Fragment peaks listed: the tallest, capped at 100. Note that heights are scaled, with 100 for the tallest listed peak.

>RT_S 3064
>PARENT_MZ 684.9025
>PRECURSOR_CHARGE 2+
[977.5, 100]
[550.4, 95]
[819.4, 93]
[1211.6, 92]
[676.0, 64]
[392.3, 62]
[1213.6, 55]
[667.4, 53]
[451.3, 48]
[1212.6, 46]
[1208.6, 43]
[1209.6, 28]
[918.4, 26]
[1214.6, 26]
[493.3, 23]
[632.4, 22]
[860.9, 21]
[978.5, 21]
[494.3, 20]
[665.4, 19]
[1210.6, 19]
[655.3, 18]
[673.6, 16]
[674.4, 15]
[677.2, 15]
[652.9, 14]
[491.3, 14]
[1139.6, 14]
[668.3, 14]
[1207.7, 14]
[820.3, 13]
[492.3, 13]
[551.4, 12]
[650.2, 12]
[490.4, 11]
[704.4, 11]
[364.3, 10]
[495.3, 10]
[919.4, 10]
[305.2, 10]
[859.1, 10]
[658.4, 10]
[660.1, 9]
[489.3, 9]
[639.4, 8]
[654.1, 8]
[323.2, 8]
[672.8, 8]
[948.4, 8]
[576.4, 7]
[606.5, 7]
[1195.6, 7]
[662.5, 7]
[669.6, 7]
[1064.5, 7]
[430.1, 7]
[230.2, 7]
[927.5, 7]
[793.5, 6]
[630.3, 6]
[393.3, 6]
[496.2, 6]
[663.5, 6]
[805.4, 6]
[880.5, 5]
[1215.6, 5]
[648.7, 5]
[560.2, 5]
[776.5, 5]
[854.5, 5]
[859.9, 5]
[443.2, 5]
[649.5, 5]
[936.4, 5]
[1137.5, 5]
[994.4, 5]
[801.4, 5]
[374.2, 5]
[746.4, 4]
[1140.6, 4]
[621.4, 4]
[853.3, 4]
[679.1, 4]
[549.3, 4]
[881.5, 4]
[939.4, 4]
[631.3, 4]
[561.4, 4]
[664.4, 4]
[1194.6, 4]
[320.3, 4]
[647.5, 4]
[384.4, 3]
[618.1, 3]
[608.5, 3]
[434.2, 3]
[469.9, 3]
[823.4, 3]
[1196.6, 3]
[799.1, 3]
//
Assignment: (+304.21)-SPSQDVK(+304.21) 0.99
Mods: a TMTpro tag on the N-terminus and a TMTpro tag on K7
Monoisotopic mass: 1367.7906 Da
Precursor error: -0.1 ppm
Bond coverage: 6 of 6
Measured neutral mass: 1367.790 Da
Order not shown by the fragments: none
Annotated peaks:
364.3 a1
392.3 b1
393.3 b1 13C
451.3 y1
489.3 b2 or y6^2+
550.4 y2
551.4 y2 13C
576.4 b3
665.4 y3
676.0 precursor-H2O^2+
704.4 b4
776.5 y4-NH3
793.5 y4
801.4 b5-H2O
819.4 b5
820.3 b5 13C
880.5 y5
918.4 b6
919.4 b6 13C
977.5 y6
978.5 y6 13C

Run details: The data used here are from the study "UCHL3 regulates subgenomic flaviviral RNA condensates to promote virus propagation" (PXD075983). Taxonomy: Homo sapiens. The sample: strain: HEK293; material: streptavidin pulldown of cell lysate; extract: biotinylated proteins (BASU proximity labelling, streptavidin enrichment); mixed conditions: ZIKV sfRNA-BoxB or control RNA motif, Zika virus or mock infection. Proteins were digested with trypsin. Mass spectrometer: Q Exactive HF. Fragmentation method: CID. The fragment scans are low resolution (about ±0.5 m/z).